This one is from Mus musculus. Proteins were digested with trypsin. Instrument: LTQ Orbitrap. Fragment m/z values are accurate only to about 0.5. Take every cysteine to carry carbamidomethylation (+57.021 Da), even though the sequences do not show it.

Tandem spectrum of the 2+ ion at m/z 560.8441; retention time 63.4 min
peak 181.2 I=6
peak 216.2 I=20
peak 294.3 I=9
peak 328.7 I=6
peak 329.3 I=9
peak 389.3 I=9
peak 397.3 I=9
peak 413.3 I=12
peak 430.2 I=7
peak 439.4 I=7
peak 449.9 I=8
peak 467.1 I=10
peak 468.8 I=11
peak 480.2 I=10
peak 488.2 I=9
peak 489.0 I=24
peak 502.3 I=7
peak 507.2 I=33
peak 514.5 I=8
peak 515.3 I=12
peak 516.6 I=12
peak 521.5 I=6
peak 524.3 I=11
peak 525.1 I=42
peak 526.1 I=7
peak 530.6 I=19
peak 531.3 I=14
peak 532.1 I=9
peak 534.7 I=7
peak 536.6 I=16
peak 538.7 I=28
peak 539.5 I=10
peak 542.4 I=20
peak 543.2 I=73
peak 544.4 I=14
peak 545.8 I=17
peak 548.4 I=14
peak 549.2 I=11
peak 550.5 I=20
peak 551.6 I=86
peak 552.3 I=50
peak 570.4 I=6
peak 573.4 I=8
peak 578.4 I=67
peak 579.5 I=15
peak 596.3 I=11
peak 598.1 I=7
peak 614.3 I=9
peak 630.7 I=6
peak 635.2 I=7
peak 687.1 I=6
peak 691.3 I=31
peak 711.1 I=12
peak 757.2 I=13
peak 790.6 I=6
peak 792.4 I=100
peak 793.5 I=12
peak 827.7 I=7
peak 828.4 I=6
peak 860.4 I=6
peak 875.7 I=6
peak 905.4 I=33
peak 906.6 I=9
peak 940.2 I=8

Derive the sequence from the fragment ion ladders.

Precursor (2+) at m/z 560.8441: neutral mass 1119.674 Da.

Reading from the C-terminal end, the y series starts at water plus a proton (19.018):
y(n) 181.2: +162.2 = a gap that this step does not resolve
y(n) 294.3: +113.1 = L/I
y(n) 507.2: +212.9 = a mass that would fit G + R, or N + V
y(n) 578.4: +71.2 = A
y(n) 691.3: +112.9 = L/I
y(n) 792.4: +101.1 = T
y(n) 905.4: +113.0 = L/I
What remains between the final y ion and the whole peptide (MH+)? 215.3 = a mass that would fit K/Q + S, or N + T

b ladder (N-terminus first), start = proton (1.007):
b2 216.2: +215.2 = a mass that would fit K/Q + S, or N + T
b3 329.3: +113.1 = L/I
b4 430.2: +100.9 = T
b5 543.2: +113.0 = L/I
b6 614.3: +71.1 = A

That gives [gap 215.2]LTLA[gap 212.9]L[gap 162.2]; these steps do not settle the rest. L = Leu or Ile.

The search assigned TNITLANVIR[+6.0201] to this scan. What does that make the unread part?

TN weighs 215.091, for the gap of 215.2.
NV weighs 213.111, for the gap of 212.9.
R[+6.0201] weighs 162.121, for the gap of 162.2.
Peptide mass: 1119.671 Da (calculated).

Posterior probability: 0.99
Assigned peaks:
- 792.4: y7
- 551.6: parent-H2O++
- 543.2: b5
- 578.4: y5
- 525.1: b5-H2O
- 905.4: y8
- 507.2: y4
- 691.3: y6
- 216.2: b2
- 579.5: y5 13C
- 544.4: b5 13C
- 413.3: b4-NH3
- 793.5: y7 13C
- 596.3: b6-H2O
- 906.6: y8 13C
- 294.3: y2
- 329.3: b3
- 614.3: b6
- 430.2: b4
- 181.2: y1